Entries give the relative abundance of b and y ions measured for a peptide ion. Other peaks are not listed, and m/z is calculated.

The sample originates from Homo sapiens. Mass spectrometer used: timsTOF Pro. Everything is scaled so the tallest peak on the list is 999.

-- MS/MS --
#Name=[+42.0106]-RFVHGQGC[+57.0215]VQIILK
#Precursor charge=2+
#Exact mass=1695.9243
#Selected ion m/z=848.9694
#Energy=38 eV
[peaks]
260.197 : 631 <y2>
373.281 : 999 <y3>
767.395 : 613 <b6>
984.447 : 94 <b8>
1211.574 : 490 <b10>
1324.658 : 594 <b11>
1437.742 : 396 <b12>

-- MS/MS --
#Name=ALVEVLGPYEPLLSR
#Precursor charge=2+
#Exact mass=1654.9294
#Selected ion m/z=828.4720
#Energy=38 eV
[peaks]
284.197 : 367 <b3>
413.239 : 759 <b4>
488.319 : 430 <y4>
512.308 : 468 <b5>
585.372 : 658 <y5>
625.392 : 999 <b6>
682.413 : 468 <b7>
714.414 : 746 <y6>
877.478 : 468 <y7>
974.531 : 683 <y8>
1031.552 : 367 <y9>
1144.636 : 708 <y10>
1243.704 : 544 <y11>
1372.747 : 303 <y12>

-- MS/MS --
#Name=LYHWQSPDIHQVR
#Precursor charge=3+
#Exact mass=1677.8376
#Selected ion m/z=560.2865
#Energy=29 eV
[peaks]
274.187 : 738 <y2>
326.698 : 523 <y5(2+)>
402.246 : 833 <y3>
414.214 : 511 <b3>
539.305 : 999 <y4>
540.283 : 143 <y9(2+)>
600.293 : 464 <b4>
633.323 : 452 <y10(2+)>
652.389 : 285 <y5>
701.852 : 238 <y11(2+)>
728.352 : 963 <b5>
767.416 : 488 <y6>
815.383 : 738 <b6>
864.469 : 143 <y7>
951.501 : 690 <y8>